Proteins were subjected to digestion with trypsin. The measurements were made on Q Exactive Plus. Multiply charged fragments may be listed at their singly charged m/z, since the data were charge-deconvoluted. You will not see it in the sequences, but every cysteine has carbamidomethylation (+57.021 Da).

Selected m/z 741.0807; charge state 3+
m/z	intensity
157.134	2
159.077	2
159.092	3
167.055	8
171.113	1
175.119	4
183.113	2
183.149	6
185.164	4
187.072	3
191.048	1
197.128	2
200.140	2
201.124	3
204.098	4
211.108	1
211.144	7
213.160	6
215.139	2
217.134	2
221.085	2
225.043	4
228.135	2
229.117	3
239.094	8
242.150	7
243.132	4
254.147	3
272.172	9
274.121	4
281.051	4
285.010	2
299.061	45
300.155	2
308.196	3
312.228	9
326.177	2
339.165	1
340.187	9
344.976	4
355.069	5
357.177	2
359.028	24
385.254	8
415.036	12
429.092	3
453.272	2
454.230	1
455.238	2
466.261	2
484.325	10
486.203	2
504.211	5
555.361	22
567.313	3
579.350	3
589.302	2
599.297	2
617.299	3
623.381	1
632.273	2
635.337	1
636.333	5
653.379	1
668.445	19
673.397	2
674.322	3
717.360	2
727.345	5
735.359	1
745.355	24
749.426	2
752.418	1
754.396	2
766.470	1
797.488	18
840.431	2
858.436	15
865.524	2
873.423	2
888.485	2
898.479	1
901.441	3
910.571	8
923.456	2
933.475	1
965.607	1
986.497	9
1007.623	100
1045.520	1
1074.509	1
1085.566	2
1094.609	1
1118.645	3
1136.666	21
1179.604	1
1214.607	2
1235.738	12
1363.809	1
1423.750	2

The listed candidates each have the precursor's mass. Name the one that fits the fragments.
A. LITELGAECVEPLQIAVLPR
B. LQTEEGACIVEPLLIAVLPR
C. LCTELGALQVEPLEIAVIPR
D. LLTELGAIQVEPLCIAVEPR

C
Matched b and y ions by option: 6 for A, 7 for B, 20 for C and 2 for D.

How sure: 0.99
Explained peaks: 1007.623 [y9]; 745.355 [b7]; 555.361 [y5]; 1136.666 [y10]; 668.445 [y6]; 797.488 [y7]; 858.436 [b8]; 1235.738 [y11]; 484.325 [y4]; 272.172 [y2]; 340.187 [internal EPL]; 986.497 [b9]; 385.254 [y3]; 910.571 [y8]; 242.150 [internal LQ]; 211.144 [internal PL]; 213.160 [internal VI]; 183.149 [internal PL-28]; 504.211 [b4]; 727.345 [b7-18]; 175.119 [y1]; 243.132 [internal EL]; 185.164 [internal VI-28]; 274.121 [b2]; 229.117 [internal VE]; 617.299 [b5]; 674.322 [b6]; 201.124 [internal VE-28]; 1214.607 [b11]; 200.140 [internal QV-28]; 1085.566 [b10]; 589.302 [a5]; 215.139 [internal EL-28]; 840.431 [b8-18]; 453.272 [internal PLEI]; 228.135 [internal QV]; 357.177 [internal QVE]; 486.203 [b4-18]; 717.360 [a7]; 300.155 [internal ELG]; 673.397 [y12-18(2+)]; 623.381 [internal PLEIAV]; 339.165 [internal QVE-18]; 171.113 [internal LG]; 211.108 [internal VE-18]; 454.230 [internal QVEP]